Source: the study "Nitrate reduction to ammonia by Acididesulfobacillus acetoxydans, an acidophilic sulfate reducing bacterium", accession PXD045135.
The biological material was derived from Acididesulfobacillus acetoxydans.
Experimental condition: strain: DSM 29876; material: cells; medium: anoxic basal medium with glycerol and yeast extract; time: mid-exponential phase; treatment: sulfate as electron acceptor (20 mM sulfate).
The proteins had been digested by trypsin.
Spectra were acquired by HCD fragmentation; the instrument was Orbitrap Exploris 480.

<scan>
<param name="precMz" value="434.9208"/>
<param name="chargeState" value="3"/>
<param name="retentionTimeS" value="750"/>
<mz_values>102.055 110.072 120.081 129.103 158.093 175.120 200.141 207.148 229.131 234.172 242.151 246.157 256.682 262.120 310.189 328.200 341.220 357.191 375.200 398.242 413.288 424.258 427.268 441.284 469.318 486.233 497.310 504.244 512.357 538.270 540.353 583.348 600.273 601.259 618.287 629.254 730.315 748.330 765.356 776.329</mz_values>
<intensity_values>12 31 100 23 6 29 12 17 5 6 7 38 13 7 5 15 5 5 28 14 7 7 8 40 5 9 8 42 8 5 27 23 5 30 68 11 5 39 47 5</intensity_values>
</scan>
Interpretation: HGETLHLIARR
Assignment confidence: probable
PTMs: none
Elemental formula: C56H95N21O15
Bond coverage: 3 of 10
Protein: LysM domain protein (DEACI_1312, A0A8S0W7E3)
Protein positions: 6-16
Protein's organism: Acididesulfobacillus acetoxydans
Residues the ladder does not order: G2-L5, H6-R10
Labelled peaks: imm(E) (102.055), imm(H) (110.072), y1-NH3+ (158.093), y1+ (175.120), b5+ (538.270), y10++ (583.348)
Likely co-fragmented peptide: AKQIVFNEEAR (3+, m/z 435.57): b2+ (200.141), y2+ (246.157), b3+ (328.200), y3+ (375.200), b4+ (441.284), y4+ (504.244), b5+ (540.353), y5+ (618.287), y6+ (765.356)